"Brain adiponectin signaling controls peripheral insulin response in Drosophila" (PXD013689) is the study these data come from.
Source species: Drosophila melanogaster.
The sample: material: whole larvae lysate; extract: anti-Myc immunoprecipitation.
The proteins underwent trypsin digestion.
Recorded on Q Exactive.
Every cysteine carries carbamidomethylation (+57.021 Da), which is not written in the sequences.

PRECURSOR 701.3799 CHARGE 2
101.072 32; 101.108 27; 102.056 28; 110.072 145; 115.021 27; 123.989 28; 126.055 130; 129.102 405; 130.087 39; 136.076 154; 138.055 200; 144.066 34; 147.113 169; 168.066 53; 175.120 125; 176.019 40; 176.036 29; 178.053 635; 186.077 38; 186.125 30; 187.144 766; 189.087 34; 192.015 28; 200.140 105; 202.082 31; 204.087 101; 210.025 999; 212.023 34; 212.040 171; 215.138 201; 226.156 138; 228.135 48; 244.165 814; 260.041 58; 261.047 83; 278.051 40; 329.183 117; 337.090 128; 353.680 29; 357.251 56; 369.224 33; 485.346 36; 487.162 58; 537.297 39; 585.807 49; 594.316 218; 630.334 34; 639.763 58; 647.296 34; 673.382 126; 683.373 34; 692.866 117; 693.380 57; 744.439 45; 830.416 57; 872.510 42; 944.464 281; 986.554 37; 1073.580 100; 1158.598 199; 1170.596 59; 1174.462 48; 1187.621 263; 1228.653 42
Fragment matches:
y1 147.113
y2 244.165
y3 357.251
y4 485.346
y6 744.439
y7 872.510
y8 986.554
y9 1073.580
y9 2+ 537.297
y10 1187.621
y10 2+ 594.316
b2 215.138
b3 329.183
b10 1158.598
y1-H2O 129.102
y1-NH3 130.087
y2-H2O 226.156
y10-NH3 1170.596
y10-NH3 2+ 585.807
a2 187.144
prec-NH3 2+ 692.866
Imm-Q 101.072
Imm-K 101.108
Top candidate: TINSNQCVKIPK, secure, 99%
Modifications: only the fixed ones
Chemical formula: C59H104N18O19S
Calculated monoisotopic mass: 1400.7446 Da
Error: +0.5 ppm
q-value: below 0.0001
Source protein: Large ribosomal subunit protein uL6 (RpL9, P50882)
Measured neutral mass: 1400.745 Da
Stretches of unproven order: T1-I2, C7-V8